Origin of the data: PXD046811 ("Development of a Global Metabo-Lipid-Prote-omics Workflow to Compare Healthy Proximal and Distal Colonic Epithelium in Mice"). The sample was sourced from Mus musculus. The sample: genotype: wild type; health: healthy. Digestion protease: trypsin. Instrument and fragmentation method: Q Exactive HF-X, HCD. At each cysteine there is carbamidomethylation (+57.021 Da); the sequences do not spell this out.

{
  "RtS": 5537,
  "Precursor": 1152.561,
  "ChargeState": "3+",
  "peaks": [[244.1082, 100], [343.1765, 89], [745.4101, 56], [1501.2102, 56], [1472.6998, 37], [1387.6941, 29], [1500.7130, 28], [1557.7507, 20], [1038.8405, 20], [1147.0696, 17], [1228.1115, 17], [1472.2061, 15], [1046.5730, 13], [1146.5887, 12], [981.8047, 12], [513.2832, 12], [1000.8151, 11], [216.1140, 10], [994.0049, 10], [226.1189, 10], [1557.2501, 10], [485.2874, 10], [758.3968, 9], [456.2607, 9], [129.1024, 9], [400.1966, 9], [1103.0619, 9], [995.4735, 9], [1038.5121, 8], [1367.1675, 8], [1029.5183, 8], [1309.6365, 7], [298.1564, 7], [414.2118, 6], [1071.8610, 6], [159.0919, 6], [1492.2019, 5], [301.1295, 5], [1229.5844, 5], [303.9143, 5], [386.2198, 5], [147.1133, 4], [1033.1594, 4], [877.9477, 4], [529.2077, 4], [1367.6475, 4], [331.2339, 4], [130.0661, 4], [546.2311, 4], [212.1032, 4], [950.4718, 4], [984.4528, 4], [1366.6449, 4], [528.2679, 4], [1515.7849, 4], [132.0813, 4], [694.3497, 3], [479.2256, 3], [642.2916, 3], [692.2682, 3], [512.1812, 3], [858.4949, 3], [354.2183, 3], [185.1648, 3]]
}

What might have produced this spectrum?
GWVLGPNNYYSFASQQQKPEDSTIPSTELAK
How sure: secure, 99%
Lower-ranked matches: none close

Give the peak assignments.
* 129.1024 = y1-H2O
* 147.1133 = y1
* 159.0919 = imm(W)
* 212.1032 = int. PN
* 216.1140 = a2
* 244.1082 = b2
* 331.2339 = y3
* 343.1765 = b3
* 456.2607 = b4
* 485.2874 = a5
* 513.2832 = b5
* 528.2679 = int. PSTEL
* 694.3497 = y13^2+
* 745.4101 = y7
* 758.3968 = y14^2+
* 858.4949 = y8
* 877.9477 = y16-NH3^2+
* 984.4528 = b9-NH3
* 994.0049 = y18^2+
* 1029.5183 = y19^2+
* 1038.5121 = y28^3+
* 1038.8405 = y28^3+ iso1
* 1046.5730 = y10
* 1103.0619 = y20^2+
* 1228.1115 = y22^2+
* 1309.6365 = y23^2+
* 1366.6449 = y24^2+
* 1387.6941 = y13
* 1472.2061 = y26^2+
* 1472.6998 = y26^2+ iso1
* 1492.2019 = y27-NH3^2+
* 1500.7130 = y27^2+
* 1501.2102 = y27^2+ iso1
* 1515.7849 = y14
* 1557.2501 = y28^2+
* 1557.7507 = y28^2+ iso1